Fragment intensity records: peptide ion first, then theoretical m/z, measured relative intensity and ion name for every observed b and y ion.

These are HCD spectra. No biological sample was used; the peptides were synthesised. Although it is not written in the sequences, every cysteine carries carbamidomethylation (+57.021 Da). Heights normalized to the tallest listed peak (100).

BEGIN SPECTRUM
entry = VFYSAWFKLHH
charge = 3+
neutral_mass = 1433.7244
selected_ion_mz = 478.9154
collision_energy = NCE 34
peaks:
136.08 | 71.0 "imm. Y"
156.08 | 100.0 "y_1"
247.14 | 21.0 "b_2"
293.14 | 26.0 "y_2"
341.20 | 2.0 "y_5(2+)"
406.22 | 16.0 "y_3"
434.23 | 15.0 "y_6(2+)"
469.75 | 14.0 "y_7(2+)"
513.27 | 23.0 "y_8(2+)"
534.31 | 21.0 "y_4"
571.81 | 2.0 "b_9(2+)"
594.80 | 17.0 "y_9(2+)"
668.34 | 5.0 "y_10(2+)"
681.38 | 34.0 "y_5"
867.46 | 19.0 "y_6"
938.50 | 11.0 "y_7"
1025.53 | 17.0 "y_8"
1188.59 | 1.0 "y_9"
END SPECTRUM

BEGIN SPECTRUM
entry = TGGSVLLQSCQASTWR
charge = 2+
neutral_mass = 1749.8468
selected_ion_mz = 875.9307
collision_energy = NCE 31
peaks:
159.08 | 2.0 "b_2"
175.12 | 12.0 "y_1"
216.10 | 4.0 "b_3"
303.13 | 11.0 "b_4"
361.20 | 6.0 "y_2"
402.20 | 18.0 "b_5"
462.25 | 12.0 "y_3"
515.28 | 14.0 "b_6"
549.28 | 20.0 "y_4"
620.32 | 16.0 "y_5"
628.37 | 9.0 "b_7"
748.37 | 13.0 "y_6"
756.43 | 3.0 "b_8"
908.40 | 26.0 "y_7"
995.44 | 81.0 "y_8"
1123.49 | 100.0 "y_9"
1236.58 | 84.0 "y_10"
1349.66 | 54.0 "y_11"
END SPECTRUM

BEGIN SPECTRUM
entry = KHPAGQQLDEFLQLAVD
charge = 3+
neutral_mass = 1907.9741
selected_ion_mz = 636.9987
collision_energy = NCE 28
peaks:
134.04 | 14.0 "y_1"
233.11 | 45.0 "y_2"
266.16 | 3.0 "b_2"
304.15 | 3.0 "y_3"
374.20 | 2.0 "b_7(2+)"
417.23 | 2.0 "y_4"
430.74 | 2.0 "b_8(2+)"
488.25 | 2.0 "b_9(2+)"
552.78 | 4.0 "b_10(2+)"
619.33 | 4.0 "b_6"
626.31 | 23.0 "b_11(2+)"
682.85 | 24.0 "b_12(2+)"
746.88 | 100.0 "b_13(2+)"
747.39 | 68.0 "b_7"
803.42 | 59.0 "b_14(2+)"
838.94 | 95.0 "b_15(2+)"
860.47 | 2.0 "b_8"
888.48 | 7.0 "b_16(2+)"
975.50 | 1.0 "b_9"
END SPECTRUM